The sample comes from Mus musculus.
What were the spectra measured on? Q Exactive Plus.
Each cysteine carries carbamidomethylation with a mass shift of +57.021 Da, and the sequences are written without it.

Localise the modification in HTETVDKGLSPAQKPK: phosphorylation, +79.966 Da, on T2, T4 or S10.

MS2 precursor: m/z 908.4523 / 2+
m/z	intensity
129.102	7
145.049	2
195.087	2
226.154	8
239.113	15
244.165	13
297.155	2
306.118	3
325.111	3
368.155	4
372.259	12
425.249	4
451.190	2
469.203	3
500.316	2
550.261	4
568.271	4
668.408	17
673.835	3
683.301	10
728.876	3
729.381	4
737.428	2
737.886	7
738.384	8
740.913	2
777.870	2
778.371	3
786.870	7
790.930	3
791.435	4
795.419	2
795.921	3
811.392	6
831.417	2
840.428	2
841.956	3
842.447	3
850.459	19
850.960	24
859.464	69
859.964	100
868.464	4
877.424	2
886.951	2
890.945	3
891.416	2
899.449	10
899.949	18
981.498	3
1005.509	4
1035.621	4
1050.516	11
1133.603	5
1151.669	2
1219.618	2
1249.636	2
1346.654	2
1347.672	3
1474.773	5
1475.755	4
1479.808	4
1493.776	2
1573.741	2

S10 carries the modification: HTETVDKGLS(ph)PAQKPK. The assignment to S10 agrees with b6 at 683.301, b7 at 811.392 and y10 at 1133.603, while the assignment to T4 does not. Modification at S10 explains b2 at 239.113, b6 at 683.301 and b7 at 811.392; modification at T2 does not.

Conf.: confident
Fragment annotation: y1-H2O = 129.10 | y2-H2O = 226.15 | b2 = 239.11 | y2 = 244.17 | int PAQ = 297.16 | b3 = 368.16 | y3 = 372.26 | int PAQK = 425.25 | b4-H2O = 451.19 | b4 = 469.20 | y4 = 500.32 | b5-H2O = 550.26 | b5 = 568.27 | y6 = 668.41 | b13-H3PO4++ = 673.84 | b6 = 683.30 | y7-H3PO4 = 737.43 | b14-H3PO4++ = 737.89 | b14-H3PO4++ isotope = 738.38 | b14-H2O++ = 777.87 | b14-H2O++ isotope = 778.37 | b14++ = 786.87 | y15-H3PO4++ = 790.93 | y15-H3PO4++ isotope = 791.44 | b7 = 811.39 | parent-H3PO4++ = 859.46 | parent-H3PO4++ isotope = 859.96 | parent-H2O++ = 899.45 | parent-H2O++ isotope = 899.95 | b9 = 981.50 | y9 = 1005.51 | y10-H3PO4 = 1035.62 | b10-H3PO4 = 1050.52 | y10 = 1133.60 | b13-H3PO4 = 1346.65 | b13-H3PO4 isotope = 1347.67 | y14-H3PO4 = 1479.81